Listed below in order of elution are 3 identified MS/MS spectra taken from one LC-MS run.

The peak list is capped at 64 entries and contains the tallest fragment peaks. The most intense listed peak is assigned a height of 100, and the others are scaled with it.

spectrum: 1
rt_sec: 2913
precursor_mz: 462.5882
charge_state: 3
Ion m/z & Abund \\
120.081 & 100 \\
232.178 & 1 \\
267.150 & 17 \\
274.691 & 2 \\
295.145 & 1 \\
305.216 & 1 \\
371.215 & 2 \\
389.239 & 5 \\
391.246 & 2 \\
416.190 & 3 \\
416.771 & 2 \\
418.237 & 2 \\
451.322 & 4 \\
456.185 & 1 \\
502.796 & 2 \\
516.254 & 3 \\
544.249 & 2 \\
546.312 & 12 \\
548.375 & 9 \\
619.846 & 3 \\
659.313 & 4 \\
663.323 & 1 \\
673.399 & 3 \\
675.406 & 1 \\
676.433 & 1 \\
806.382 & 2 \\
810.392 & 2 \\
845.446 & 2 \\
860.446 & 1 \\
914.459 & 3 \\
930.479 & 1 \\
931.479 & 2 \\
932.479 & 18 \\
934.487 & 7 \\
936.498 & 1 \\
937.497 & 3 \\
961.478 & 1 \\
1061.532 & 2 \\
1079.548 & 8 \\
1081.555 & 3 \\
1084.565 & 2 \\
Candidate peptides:
  FFSGDRGAPK[+304.2071] | near certain, 99%
Mods: a TMTpro tag on K10
Molecular formula: C57[13C]7H97N15[15N]2O17
Explained intensity: 65%
Species: Mus musculus
Residues whose order the peaks leave open: G4-D5, G7-A8
What each peak is: 451.322 (y1) | 548.375 (y2) | 274.691 (y2^2+) | 676.433 (y4) | 416.771 (y5^2+) | 502.796 (y7^2+) | 546.312 (y8^2+) | 619.846 (y9^2+) | 295.145 (b2) | 267.150 (a2) | 416.190 (int(SGDR)) | 120.081 (Imm-F) | 305.216 (cleaved tag)

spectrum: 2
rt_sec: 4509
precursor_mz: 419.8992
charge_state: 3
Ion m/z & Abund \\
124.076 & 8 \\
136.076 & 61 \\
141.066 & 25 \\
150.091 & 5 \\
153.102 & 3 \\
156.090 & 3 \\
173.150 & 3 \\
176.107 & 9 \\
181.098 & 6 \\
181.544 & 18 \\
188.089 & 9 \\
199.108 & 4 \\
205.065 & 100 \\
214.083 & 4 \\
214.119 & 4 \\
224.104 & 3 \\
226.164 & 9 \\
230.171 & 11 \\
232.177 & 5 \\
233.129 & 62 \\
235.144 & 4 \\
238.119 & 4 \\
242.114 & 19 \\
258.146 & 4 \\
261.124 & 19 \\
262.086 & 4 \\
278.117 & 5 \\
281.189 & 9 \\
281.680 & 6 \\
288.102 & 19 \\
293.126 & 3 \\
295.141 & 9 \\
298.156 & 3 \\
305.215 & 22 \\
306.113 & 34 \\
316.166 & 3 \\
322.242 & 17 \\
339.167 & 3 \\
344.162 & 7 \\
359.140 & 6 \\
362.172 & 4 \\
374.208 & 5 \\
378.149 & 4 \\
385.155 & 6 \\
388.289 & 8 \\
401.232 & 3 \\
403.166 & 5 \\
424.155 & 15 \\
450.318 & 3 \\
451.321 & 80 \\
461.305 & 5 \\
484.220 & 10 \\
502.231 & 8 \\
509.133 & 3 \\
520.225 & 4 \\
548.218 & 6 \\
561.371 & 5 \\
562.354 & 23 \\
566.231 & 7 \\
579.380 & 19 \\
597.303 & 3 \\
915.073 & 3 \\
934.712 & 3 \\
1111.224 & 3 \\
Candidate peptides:
  M[+15.9949]GTPYLQK[+304.2071] | near certain, 99%
Mods: oxidation on M1 and a TMTpro tag on K8
Molecular formula: C50[13C]7H93N11[15N]2O16S
Explained intensity: 72%
Species: Mus musculus
Residues whose order the peaks leave open: M1-G2
What each peak is: 451.321 (y1) | 226.164 (y1^2+) | 579.380 (y2) | 205.065 (b2) | 306.113 (b3) | 403.166 (b4) | 566.231 (b5) | 561.371 (y2-18) | 562.354 (y2-17) | 281.680 (y2-17^2+) | 141.066 (b2-64) | 242.114 (b3-64) | 288.102 (b3-18) | 339.167 (b4-64) | 385.155 (b4-18) | 502.231 (b5-64) | 548.218 (b5-18) | 278.117 (a3) | 181.098 (int(TP-18)) | 199.108 (int(TP)) | 233.129 (int(PY-28)) | 261.124 (int(PY)) | 344.162 (int(TPY-18)) | 362.172 (int(TPY)) | 374.208 (int(PYL)) | 136.076 (Imm-Y) | 305.215 (cleaved tag)

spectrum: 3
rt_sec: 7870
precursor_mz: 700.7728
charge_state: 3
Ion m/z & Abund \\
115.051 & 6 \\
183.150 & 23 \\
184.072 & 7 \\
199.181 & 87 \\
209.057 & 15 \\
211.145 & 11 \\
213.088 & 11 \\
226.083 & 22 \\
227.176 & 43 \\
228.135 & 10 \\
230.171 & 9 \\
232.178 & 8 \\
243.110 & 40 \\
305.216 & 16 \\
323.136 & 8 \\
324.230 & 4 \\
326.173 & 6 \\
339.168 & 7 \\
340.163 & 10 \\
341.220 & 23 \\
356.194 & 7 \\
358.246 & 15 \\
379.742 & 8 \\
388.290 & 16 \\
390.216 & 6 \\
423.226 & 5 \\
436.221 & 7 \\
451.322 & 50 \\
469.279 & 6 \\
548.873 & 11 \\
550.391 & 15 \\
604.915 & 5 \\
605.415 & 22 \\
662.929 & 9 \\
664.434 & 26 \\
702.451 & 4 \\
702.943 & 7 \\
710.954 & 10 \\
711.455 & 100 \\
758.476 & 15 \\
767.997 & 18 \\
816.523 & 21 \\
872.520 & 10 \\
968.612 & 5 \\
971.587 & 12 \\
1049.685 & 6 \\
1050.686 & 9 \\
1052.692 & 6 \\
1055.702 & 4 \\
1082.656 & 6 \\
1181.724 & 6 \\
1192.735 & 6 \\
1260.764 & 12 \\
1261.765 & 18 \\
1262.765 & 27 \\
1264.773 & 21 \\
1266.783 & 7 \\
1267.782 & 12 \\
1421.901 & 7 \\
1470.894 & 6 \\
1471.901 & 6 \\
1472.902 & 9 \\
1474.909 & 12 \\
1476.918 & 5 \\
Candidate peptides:
  LINQPLPDLK[+304.2071]NVK[+304.2071] | near certain, 99%
Mods: a TMTpro tag on K10 and a TMTpro tag on K13
Molecular formula: C84[13C]14H168N20[15N]4O25
Explained intensity: 66%
Species: Mus musculus
Residues whose order the peaks leave open: none
What each peak is: 451.322 (y1) | 550.391 (y2) | 664.434 (y3) | 548.873 (y4^2+) | 605.415 (y5^2+) | 662.929 (y6^2+) | 1421.901 (y7) | 711.455 (y7^2+) | 767.997 (y8^2+) | 816.523 (y9^2+) | 227.176 (b2) | 341.220 (b3) | 469.279 (b4) | 702.451 (y7-18^2+) | 702.943 (y7-17^2+) | 199.181 (a2) | 183.150 (int(PL-28)) | 211.145 (int(PL)) | 213.088 (int(PD)) | 228.135 (int(IN)) | 243.110 (int(NQ)) | 326.173 (int(LPD)) | 340.163 (int(NQP)) | 356.194 (int(INQ)) | 423.226 (int(PLPD)) | 758.476 (int(PDLK[+304.2071])) | 872.520 (int(PDLK[+304.2071]N)) | 968.612 (int(PLPDLK[+304.2071])) | 971.587 (int(PDLK[+304.2071]NV)) | 305.216 (cleaved tag)

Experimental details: The sample is from Mus musculus. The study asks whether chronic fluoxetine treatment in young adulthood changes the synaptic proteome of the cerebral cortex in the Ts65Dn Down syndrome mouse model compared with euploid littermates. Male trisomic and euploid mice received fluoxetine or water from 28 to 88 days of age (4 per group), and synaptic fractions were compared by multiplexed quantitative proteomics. Cortex synaptic (Triton-insoluble) fraction; urea/thiourea extraction, barocycler trypsin digestion, TMTpro 16plex labelling, high-pH reversed-phase fractionation with concatenation; nanoLC C18 on Orbitrap Eclipse with FAIMS (CV -45/-60/-75), HCD MS2. Conditions of this sample: strain: Ts65Dn x B6C3F1 offspring; material: cerebral cortex synaptic fraction; extract: Triton-insoluble synaptic fraction. The peptides result from digestion with trypsin.